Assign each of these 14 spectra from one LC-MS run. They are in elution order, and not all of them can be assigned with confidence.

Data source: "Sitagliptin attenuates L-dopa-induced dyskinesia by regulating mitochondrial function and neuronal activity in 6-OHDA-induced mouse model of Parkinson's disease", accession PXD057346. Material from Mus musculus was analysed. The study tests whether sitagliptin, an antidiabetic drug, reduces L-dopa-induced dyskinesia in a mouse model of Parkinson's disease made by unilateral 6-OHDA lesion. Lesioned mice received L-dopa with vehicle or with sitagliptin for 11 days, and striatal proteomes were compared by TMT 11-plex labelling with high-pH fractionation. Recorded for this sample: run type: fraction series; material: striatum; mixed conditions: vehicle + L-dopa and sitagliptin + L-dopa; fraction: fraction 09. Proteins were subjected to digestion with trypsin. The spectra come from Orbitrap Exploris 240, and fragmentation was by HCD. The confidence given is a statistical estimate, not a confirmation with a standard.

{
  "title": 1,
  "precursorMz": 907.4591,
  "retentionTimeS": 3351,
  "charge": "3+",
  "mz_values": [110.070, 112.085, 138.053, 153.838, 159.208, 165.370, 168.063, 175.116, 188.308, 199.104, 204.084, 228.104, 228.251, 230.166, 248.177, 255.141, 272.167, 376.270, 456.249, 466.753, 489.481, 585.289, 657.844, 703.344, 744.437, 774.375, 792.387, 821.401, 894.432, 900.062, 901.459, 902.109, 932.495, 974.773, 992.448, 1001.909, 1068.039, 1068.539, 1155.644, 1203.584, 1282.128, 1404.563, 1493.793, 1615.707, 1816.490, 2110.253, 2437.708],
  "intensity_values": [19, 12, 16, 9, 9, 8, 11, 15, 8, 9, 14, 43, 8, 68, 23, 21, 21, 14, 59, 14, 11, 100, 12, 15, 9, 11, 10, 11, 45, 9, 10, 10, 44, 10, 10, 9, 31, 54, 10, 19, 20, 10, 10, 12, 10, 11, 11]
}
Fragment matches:
- 175.116: y1 +R
- 272.167: y2 +P
- 456.249: y4 +PS
- 585.289: y5 +E
- 703.344: y12++
- 894.432: y16++
- 932.495: b4
- 466.753: b4++
- 657.844: b8++
- 1068.039: b15++
- 255.141: y2-NH3
- 112.085: Imm-R-NH3
- 230.166: cleaved tag
- 1068.539: b15++ M+1
Putative peptide: [TMT6plex]-DK[TMT6plex]DDLGPDRFSTLTDEPSPR selected as M+1 (highly likely, 90%)
Bond coverage: 6 of 19
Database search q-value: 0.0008

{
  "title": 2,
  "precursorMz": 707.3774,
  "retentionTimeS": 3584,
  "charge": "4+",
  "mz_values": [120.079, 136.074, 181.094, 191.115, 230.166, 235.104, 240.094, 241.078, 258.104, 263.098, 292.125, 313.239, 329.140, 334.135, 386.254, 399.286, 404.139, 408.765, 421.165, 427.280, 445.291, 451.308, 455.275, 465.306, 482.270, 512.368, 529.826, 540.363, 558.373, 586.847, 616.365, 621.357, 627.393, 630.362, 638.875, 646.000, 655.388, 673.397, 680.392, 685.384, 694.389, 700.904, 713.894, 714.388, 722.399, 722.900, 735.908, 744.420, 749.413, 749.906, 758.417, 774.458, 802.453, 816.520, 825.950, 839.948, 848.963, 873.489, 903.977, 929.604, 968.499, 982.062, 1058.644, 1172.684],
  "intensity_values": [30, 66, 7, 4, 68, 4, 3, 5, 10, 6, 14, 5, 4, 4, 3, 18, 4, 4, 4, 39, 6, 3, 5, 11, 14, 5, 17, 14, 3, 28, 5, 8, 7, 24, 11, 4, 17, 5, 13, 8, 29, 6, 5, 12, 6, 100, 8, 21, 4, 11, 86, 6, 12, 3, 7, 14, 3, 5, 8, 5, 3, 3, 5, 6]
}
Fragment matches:
- 445.291: y2 +S[Dehydrated]K[TMT6plex]
- 558.373: y3 +I
- 673.397: y4 +D
- 816.520: b3 +[TMT6plex]-K[TMT6plex]QT
- 408.765: b3++
- 929.604: b4 +I
- 465.306: b4++
- 1058.644: b5 +E
- 529.826: b5++
- 1172.684: b6 +N
- 586.847: b6++
- 630.362: b7++ +S
- 694.389: b8++ +Q
- 722.900: b9++ +G
- 758.417: b10++ +A
- 839.948: b11++ +Y
- 903.977: b12++ +Q
- 968.499: b13++ +E
- 427.280: y2-H2O
- 540.363: y3-H2O
- 655.388: y4-H2O
- 802.453: y5-H2O
- 873.489: y6-H2O
- 621.357: b7-H2O++
- 685.384: b8-H2O++
- 713.894: b9-H2O++
- 714.388: b9-NH3++
- 749.413: b10-H2O++
- 749.906: b10-NH3++
- 235.104: internal AY
- 240.094: internal QE-H2O
- 258.104: internal QE
- 263.098: internal FD
- 292.125: internal YQ
- 329.140: internal QEA
- 334.135: internal AFD
- 421.165: internal YQE
- 120.079: Imm-F
- 136.074: Imm-Y
- 230.166: cleaved tag
Putative peptide: [TMT6plex]-K[TMT6plex]QTIENSQGAYQEAFDIS[Dehydrated]K[TMT6plex] (highly likely, 90%)
Bond coverage: 14 of 18
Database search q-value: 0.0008

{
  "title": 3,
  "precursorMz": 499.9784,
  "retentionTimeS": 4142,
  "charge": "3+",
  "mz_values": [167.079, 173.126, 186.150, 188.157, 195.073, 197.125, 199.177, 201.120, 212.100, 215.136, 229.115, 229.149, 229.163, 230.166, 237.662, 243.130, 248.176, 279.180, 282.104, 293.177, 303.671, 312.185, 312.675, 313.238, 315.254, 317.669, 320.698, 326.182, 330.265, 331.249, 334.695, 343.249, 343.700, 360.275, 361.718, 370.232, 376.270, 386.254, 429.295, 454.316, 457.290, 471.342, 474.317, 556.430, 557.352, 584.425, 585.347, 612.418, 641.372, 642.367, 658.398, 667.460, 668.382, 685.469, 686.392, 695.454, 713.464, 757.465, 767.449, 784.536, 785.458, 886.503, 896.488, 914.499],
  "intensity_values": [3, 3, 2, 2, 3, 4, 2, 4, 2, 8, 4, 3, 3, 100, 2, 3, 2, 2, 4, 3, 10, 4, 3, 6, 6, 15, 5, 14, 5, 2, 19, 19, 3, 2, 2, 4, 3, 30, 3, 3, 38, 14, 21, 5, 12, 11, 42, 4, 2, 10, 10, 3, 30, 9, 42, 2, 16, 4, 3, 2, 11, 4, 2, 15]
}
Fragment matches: no assignments
Putative peptide: no confident match

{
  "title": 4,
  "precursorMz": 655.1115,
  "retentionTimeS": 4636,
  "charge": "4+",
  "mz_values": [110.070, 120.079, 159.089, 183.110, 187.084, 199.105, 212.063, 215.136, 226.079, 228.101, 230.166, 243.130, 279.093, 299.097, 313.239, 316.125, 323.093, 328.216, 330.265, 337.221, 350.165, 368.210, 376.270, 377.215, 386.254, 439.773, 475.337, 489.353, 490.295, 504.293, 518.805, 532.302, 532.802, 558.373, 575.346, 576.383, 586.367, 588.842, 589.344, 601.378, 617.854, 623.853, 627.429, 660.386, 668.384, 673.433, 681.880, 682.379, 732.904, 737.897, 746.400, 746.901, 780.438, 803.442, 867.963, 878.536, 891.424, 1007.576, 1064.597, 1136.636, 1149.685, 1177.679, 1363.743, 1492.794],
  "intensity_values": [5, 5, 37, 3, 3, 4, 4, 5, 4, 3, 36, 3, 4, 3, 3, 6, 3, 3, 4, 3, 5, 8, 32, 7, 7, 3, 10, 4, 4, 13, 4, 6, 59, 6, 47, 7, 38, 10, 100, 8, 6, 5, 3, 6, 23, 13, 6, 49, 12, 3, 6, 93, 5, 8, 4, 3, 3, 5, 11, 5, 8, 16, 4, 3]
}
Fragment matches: no assignments
Putative peptide: none found

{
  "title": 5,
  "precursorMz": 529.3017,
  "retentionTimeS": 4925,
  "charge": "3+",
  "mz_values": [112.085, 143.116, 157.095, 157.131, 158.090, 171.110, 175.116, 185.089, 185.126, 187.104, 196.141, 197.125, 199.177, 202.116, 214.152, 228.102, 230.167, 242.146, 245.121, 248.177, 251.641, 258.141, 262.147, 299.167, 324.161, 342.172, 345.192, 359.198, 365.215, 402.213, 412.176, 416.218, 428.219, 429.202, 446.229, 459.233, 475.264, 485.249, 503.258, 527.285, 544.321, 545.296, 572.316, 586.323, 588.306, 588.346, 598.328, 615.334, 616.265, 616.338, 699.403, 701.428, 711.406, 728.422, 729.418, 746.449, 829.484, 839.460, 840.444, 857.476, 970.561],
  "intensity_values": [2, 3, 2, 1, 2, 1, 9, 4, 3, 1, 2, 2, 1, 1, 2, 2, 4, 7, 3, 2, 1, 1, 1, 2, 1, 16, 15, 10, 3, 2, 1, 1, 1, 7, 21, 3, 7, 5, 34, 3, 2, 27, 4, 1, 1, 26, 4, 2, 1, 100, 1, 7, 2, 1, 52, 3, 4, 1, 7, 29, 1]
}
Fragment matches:
- 175.116: y1 +R
- 262.147: y2 +S
- 359.198: y3 +P
- 446.229: y4 +S
- 545.296: y5 +V
- 616.338: y6 +A
- 729.418: y7 +L
- 365.215: y7++
- 345.192: b1 +[TMT6plex]-N[Deamidated]
- 402.213: b2 +G
- 503.258: b3 +T
- 857.476: b6 +ILQ
- 970.561: b7 +L
- 158.090: y1-NH3
- 245.121: y2-NH3
- 342.172: y3-NH3
- 428.219: y4-H2O
- 429.202: y4-NH3
- 527.285: y5-H2O
- 711.406: y7-H2O
- 839.460: y8-H2O
- 840.444: y8-NH3
- 485.249: b3-H2O
- 598.328: b4-H2O
- 475.264: a3
- 829.484: a6
- 143.116: internal AV-CO
- 157.095: internal SP-CO
- 157.131: internal LA-CO
- 171.110: internal AV
- 185.089: internal SP
- 185.126: internal LA
- 187.104: internal VS
- 214.152: internal LQ-CO
- 242.146: internal LQ
- 258.141: internal AVS
- 112.085: Imm-R-NH3
- 230.167: cleaved tag
Putative peptide: [TMT6plex]-N[Deamidated]GTILQLAVSPSR (almost certain, 99%)
Bond coverage: 10 of 12
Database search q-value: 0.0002

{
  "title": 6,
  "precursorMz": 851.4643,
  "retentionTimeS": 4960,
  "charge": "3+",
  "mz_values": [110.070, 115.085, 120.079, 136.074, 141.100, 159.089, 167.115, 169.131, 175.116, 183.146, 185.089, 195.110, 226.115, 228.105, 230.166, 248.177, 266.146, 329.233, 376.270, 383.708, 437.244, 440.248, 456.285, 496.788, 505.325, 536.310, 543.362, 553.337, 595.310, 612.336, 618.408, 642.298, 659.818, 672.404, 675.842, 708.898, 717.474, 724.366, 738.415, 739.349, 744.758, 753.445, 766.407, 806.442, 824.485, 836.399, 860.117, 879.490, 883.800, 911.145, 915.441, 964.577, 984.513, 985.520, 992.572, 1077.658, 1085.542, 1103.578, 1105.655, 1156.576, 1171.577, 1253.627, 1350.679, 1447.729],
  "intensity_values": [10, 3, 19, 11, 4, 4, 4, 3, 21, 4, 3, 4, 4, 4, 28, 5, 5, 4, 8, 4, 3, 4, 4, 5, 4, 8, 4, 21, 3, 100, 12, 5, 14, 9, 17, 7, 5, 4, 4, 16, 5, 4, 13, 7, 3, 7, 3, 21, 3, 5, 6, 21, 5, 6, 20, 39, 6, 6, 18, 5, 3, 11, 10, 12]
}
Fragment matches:
- 175.116: y1 +R
- 612.336: y6
- 915.441: y9 +TSD
- 1085.542: y11 +GL
- 1156.576: y12 +A
- 1253.627: y13 +P
- 1350.679: y14 +P
- 675.842: y14++
- 1447.729: y15 +P
- 724.366: y15++
- 766.407: b7
- 383.708: b7++
- 879.490: b8 +L
- 440.248: b8++
- 992.572: b9 +L
- 496.788: b9++
- 1105.655: b10 +L
- 553.337: b10++
- 595.310: y6-NH3
- 738.415: a7
- 964.577: a9
- 1077.658: a10
- 167.115: internal PP-CO
- 185.089: internal PS
- 195.110: internal PP
- 226.115: internal QP
- 266.146: internal PPA
Putative peptide: SRQPSPLLLLPPPAGLTSDPGPSVR (highly likely, 90%)
Bond coverage: 11 of 24
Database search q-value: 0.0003

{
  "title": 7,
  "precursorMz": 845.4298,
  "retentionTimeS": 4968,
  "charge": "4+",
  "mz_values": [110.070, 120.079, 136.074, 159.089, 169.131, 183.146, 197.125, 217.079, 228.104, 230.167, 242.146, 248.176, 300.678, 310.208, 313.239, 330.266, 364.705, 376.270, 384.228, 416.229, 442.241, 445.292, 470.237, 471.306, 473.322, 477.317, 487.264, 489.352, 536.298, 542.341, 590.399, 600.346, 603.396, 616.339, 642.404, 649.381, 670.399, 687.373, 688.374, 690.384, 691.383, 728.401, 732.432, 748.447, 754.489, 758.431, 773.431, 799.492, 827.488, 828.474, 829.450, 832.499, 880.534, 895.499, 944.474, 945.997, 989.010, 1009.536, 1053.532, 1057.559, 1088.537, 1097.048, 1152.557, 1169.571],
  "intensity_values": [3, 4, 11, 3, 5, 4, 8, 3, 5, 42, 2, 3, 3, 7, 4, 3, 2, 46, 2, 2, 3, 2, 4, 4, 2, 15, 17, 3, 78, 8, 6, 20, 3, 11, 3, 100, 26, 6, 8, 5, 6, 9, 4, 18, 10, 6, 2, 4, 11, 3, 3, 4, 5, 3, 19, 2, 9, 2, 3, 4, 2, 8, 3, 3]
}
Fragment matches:
- 376.270: y1 +K[TMT6plex]
- 477.317: y2 +T
- 590.399: y3 +L
- 832.499: y5 +NQ
- 773.431: y11++
- 989.010: y15++
- 1053.532: y16++ +E
- 1097.048: y17++ +S
- 416.229: b2 +[TMT6plex]-DA
- 487.264: b3 +A
- 600.346: b4 +I
- 728.401: b5 +Q
- 829.450: b6 +T
- 944.474: b7 +D
- 1057.559: b8 +L
- 1088.537: y17-NH3++
- 1152.557: y18-NH3++
- 230.167: cleaved tag
Putative peptide: [TMT6plex]-DAAIQTDLQSESSQEEVRDTINQLTK[TMT6plex] selected as M+1 (highly likely, 95%)
Bond coverage: 15 of 25
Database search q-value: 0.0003

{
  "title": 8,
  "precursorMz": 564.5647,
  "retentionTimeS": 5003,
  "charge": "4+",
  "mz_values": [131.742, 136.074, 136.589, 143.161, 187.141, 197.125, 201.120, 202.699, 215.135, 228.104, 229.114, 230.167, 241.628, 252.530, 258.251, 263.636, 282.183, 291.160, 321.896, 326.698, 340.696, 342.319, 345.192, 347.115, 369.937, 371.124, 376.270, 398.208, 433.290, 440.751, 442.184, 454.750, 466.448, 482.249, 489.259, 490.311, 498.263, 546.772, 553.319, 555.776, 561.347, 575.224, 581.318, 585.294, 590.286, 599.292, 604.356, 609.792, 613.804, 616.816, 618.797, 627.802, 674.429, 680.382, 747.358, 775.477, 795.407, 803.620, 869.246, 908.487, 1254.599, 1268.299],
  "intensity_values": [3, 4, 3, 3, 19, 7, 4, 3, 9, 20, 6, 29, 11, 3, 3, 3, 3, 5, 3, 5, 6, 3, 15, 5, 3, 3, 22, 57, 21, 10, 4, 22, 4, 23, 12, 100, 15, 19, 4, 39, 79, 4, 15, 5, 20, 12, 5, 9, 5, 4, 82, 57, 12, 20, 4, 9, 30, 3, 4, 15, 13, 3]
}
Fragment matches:
- 376.270: y1 +K[TMT6plex]
- 433.290: y2 +G
- 490.311: y3 +G
- 561.347: y4 +A
- 674.429: y5 +I
- 775.477: y6 +T
- 345.192: b1 +[TMT6plex]-N[Deamidated]
- 482.249: b2 +H
- 241.628: b2++
- 581.318: b3 +V
- 291.160: b3++
- 680.382: b4 +V
- 340.696: b4++
- 795.407: b5 +D
- 398.208: b5++
- 908.487: b6 +I
- 454.750: b6++
- 498.263: b7++ +S
- 555.776: b8++ +D
- 599.292: b9++ +S
- 1254.599: b10 +G
- 627.802: b10++
- 489.259: b7-H2O++
- 546.772: b8-H2O++
- 590.286: b9-H2O++
- 618.797: b10-H2O++
- 553.319: a3
- 187.141: internal IT-CO
- 197.125: internal IT-H2O
- 201.120: internal IS
- 215.135: internal IT
- 229.114: internal DI
- 347.115: internal SDSG
- 230.167: cleaved tag
Putative peptide: [TMT6plex]-N[Deamidated]HVVDISDSGLITIAGGK[TMT6plex] (almost certain, 99%)
Bond coverage: 16 of 17
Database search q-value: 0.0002

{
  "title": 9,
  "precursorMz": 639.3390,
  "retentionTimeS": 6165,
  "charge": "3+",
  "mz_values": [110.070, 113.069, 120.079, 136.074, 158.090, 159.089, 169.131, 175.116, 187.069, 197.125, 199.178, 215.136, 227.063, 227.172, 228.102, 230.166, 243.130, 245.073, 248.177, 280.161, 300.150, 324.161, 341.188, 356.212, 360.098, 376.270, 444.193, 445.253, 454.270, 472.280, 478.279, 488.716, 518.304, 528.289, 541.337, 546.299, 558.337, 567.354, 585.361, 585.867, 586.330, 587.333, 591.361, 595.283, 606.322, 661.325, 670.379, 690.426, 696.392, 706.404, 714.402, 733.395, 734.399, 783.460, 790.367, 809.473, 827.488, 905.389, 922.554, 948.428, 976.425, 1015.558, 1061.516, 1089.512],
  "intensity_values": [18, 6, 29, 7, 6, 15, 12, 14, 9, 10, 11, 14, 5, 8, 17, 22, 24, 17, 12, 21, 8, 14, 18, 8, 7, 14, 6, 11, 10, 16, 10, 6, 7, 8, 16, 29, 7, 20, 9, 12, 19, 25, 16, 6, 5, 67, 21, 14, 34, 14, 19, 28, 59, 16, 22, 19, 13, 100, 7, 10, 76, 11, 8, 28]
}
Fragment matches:
- 175.116: y1 +R
- 472.280: y4 +LT[Dehydrated]T
- 585.361: y5 +I
- 714.402: y6 +E
- 827.488: y7 +I
- 445.253: b3 +[TMT6plex]-GTG
- 546.299: b4 +T
- 661.325: b5 +D
- 790.367: b6 +E
- 905.389: b7 +D
- 976.425: b8 +A
- 1089.512: b9 +L
- 158.090: y1-NH3
- 341.188: y3-H2O
- 454.270: y4-H2O
- 567.354: y5-H2O
- 696.392: y6-H2O
- 809.473: y7-H2O
- 922.554: y8-H2O
- 528.289: b4-H2O
- 518.304: a4
- 948.428: a8
- 1061.516: a9
- 169.131: internal LT[Dehydrated]-CO
- 187.069: internal DA
- 197.125: internal LT[Dehydrated]
- 199.178: internal LI-CO
- 215.136: internal IE-CO
- 227.063: internal DE-H2O
- 227.172: internal LI
- 243.130: internal IE
- 245.073: internal DE
- 300.150: internal DAL
- 356.212: internal LIE
- 360.098: internal DED
- 230.166: cleaved tag
Putative peptide: [TMT6plex]-GTGTDEDALIEILT[Dehydrated]TR (about even, 45%); alternatively [TMT6plex]-GTGTDEDALIEILTT[Dehydrated]R (about even, 45%)
The site of the modification is ambiguous.

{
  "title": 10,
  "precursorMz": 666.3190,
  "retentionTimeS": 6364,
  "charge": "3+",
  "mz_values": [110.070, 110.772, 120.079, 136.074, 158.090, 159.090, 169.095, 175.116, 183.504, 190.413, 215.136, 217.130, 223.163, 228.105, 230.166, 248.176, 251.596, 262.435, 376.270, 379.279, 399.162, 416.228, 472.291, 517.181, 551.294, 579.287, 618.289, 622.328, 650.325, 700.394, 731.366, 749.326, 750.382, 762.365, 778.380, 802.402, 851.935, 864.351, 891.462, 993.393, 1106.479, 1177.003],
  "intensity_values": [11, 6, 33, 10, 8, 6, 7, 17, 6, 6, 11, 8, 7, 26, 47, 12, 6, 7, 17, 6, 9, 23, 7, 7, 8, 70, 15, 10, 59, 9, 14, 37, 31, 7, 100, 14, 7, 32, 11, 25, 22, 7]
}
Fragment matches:
- 175.116: y1 +R
- 618.289: y5
- 749.326: y6 +M
- 864.351: y7 +D
- 993.393: y8 +E
- 1106.479: y9 +L
- 416.228: b2 +[TMT6plex]-AD
- 579.287: b3 +Y
- 650.325: b4 +A
- 778.380: b5 +Q
- 891.462: b6 +L
- 158.090: y1-NH3
- 551.294: a3
- 622.328: a4
- 750.382: a5
- 120.079: Imm-F
- 136.074: Imm-Y
- 230.166: cleaved tag
Putative peptide: [TMT6plex]-ADYAQLLEDMQN[Ammonia-loss]AFR (about even, 50%); alternatively [TMT6plex]-ADYAQLLEDMQ[Ammonia-loss]NAFR (less likely, 20%)
The site of the modification is ambiguous.

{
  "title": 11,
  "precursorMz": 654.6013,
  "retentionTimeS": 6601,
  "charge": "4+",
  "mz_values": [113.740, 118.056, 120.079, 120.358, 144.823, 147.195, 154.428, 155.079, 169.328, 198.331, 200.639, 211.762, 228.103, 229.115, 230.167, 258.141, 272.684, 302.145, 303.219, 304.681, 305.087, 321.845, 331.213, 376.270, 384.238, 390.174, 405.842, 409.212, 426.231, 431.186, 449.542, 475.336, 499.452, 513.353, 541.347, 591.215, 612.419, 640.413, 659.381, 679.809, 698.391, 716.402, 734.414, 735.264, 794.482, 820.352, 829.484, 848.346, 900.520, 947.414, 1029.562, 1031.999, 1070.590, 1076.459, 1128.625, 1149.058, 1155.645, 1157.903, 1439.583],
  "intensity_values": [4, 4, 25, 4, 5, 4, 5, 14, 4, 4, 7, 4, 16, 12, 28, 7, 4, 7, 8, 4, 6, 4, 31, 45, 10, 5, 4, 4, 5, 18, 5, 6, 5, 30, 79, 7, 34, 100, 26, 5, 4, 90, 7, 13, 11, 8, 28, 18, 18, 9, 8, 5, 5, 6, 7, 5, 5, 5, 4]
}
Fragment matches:
- 376.270: y1 +K[TMT6plex]
- 475.336: y2 +V
- 272.684: y3++ +S[Dehydrated]
- 659.381: y4 +D
- 716.402: y5 +G
- 829.484: y6 +L
- 900.520: y7 +A
- 1029.562: y8 +E
- 1128.625: y9 +V
- 331.213: b1 +[TMT6plex]-T
- 541.347: b3 +PL
- 640.413: b4 +V
- 794.482: b6 +PG
- 1070.590: b8 +FE
- 698.391: y5-H2O
- 303.219: a1
- 513.353: a3
- 612.419: a4
- 155.079: internal PG
- 229.115: internal VE
- 258.141: internal SGI
- 302.145: internal PGF
- 305.087: internal C[Carbamidomethyl]SG
- 431.186: internal PGFE
- 591.215: internal PGFEC[Carbamidomethyl]
- 120.079: Imm-F
- 230.167: cleaved tag
Putative peptide: [TMT6plex]-TPLVPGFEC[Carbamidomethyl]SGIVEALGDS[Dehydrated]VK[TMT6plex] (more likely than not, 65%); alternatively [TMT6plex]-TPLVPGFEC[Carbamidomethyl]SGIVEALGD[Dehydrated]SVK[TMT6plex] (less likely, 20%)
The site of the modification is ambiguous.

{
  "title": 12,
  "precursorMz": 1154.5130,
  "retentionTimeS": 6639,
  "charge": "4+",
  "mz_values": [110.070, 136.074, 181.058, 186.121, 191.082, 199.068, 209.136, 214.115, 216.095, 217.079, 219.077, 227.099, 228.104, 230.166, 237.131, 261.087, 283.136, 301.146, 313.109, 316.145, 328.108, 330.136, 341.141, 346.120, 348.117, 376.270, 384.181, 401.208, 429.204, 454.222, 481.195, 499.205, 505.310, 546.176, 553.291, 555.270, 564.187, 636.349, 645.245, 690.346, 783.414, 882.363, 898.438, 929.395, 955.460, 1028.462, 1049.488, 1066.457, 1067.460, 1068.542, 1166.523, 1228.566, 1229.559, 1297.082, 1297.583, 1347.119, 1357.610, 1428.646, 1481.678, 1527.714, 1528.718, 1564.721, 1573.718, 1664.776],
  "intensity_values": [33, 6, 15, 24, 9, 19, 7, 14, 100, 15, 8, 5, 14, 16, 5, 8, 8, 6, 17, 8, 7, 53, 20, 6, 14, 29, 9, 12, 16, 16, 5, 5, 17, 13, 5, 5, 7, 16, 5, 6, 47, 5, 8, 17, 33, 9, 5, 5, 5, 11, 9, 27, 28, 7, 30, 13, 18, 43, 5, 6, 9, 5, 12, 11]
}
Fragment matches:
- 376.270: y1 +K[TMT6plex]
- 505.310: y2 +E
- 636.349: y3 +M
- 783.414: y4 +F
- 898.438: y5 +D
- 955.460: y6 +G
- 1068.542: y7 +L
- 1228.566: y8 +C[Carbamidomethyl]
- 1357.610: y9 +E
- 1428.646: y10 +A
- 1527.714: y11 +V
- 1664.776: y12 +H
- 1297.082: y21++
- 216.095: b2 +SQ
- 330.136: b3 +N
- 429.204: b4 +V
- 1564.721: y26-NH3++
- 199.068: b2-NH3
- 313.109: b3-NH3
- 499.205: b5-NH3
- 401.208: a4
- 186.121: internal NV-CO
- 191.082: internal SM-CO
- 209.136: internal VH-CO
- 214.115: internal NV
- 217.079: internal ES
- 219.077: internal SM
- 227.099: internal PE
- 237.131: internal VH
- 261.087: internal ME
- 283.136: internal NVS-H2O
- 301.146: internal NVS
- 316.145: internal SEV
- 328.108: internal ESE-H2O
- 341.141: internal PEN
- 346.120: internal ESE
- 348.117: internal SME
- 454.222: internal PENI
- 553.291: internal PENIV
- 690.346: internal PENIVH
- 110.070: Imm-H
- 136.074: Imm-Y
- 230.166: cleaved tag
- 1229.559: y8 M+1
- 1528.718: y11 M+1
Putative peptide: SQNVSMESEVYDTPENIVHGSGSQLFDHVAEC[Carbamidomethyl]LGDFMEK[TMT6plex] (highly likely, 90%)
Bond coverage: 16 of 38
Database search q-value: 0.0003

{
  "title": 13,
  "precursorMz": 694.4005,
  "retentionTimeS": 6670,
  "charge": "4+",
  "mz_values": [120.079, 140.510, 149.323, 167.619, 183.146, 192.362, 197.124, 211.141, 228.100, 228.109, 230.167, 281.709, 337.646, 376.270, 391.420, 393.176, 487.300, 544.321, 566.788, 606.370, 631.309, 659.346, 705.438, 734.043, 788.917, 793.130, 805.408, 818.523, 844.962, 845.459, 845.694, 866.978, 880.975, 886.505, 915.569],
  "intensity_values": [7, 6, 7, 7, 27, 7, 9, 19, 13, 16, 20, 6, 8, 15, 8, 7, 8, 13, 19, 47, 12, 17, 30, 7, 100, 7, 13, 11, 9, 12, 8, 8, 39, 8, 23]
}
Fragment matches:
- 376.270: y1 +K[TMT6plex]
- 606.370: y3 +FT[Dehydrated]
- 705.438: y4 +V
- 818.523: y5 +L
- 915.569: y6 +P
- 805.408: b4
- 788.917: b9++
- 845.459: b10++ +I
- 880.975: b11++ +A
- 659.346: b3-H2O
- 183.146: internal PL-CO
- 197.124: internal VP
- 211.141: internal PL
- 544.321: internal DK[TMT6plex]A
- 120.079: Imm-F
- 230.167: cleaved tag
Putative peptide: [TMT6plex]-FWNQLDK[TMT6plex]ADIAVPLVFT[Dehydrated]K[TMT6plex] (highly likely, 90%)
Bond coverage: 9 of 17
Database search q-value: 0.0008

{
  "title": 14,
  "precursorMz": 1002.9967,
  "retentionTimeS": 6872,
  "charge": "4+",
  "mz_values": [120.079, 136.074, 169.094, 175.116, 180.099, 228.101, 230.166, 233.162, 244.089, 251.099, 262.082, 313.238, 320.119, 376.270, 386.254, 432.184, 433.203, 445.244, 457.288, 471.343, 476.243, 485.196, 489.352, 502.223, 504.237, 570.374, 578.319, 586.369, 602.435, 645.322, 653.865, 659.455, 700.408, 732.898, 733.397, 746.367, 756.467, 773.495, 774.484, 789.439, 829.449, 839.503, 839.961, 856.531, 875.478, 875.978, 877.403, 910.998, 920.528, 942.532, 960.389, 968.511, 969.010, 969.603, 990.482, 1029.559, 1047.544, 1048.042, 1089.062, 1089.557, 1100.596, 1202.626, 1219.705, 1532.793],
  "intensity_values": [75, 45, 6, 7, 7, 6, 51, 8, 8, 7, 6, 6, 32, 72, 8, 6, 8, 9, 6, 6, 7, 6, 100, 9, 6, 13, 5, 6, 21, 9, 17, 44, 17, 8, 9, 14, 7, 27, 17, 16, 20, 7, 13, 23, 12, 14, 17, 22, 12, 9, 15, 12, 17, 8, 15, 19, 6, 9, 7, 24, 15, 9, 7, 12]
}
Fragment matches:
- 376.270: y1 +K[TMT6plex]
- 489.352: y2 +I
- 602.435: y3 +I
- 659.455: y4 +G
- 773.495: y5 +N
- 920.528: y6 +M[Oxidation]
- 320.119: b3 +GDF
- 433.203: b4 +L
- 504.237: b5 +A
- 1532.793: b12
- 471.343: y2-H2O
- 756.467: y5-NH3
- 856.531: y6-CH4SO
- 1219.705: y9-CH4SO
- 476.243: a5
- 169.094: internal PA
- 244.089: internal EN
- 251.099: internal SY
- 262.082: internal M[Oxidation]N
- 432.184: internal IM[Oxidation]NG
- 485.196: internal YASY
- 586.369: internal DIK[TMT6plex]
- 700.408: internal NDIK[TMT6plex]
- 120.079: Imm-F
- 136.074: Imm-Y
- 230.166: cleaved tag
Putative peptide: GDFLASLENDIK[TMT6plex]PAFGTNQEDYASYIM[Oxidation]NGIIK[TMT6plex] (highly likely, 90%)
Bond coverage: 10 of 31
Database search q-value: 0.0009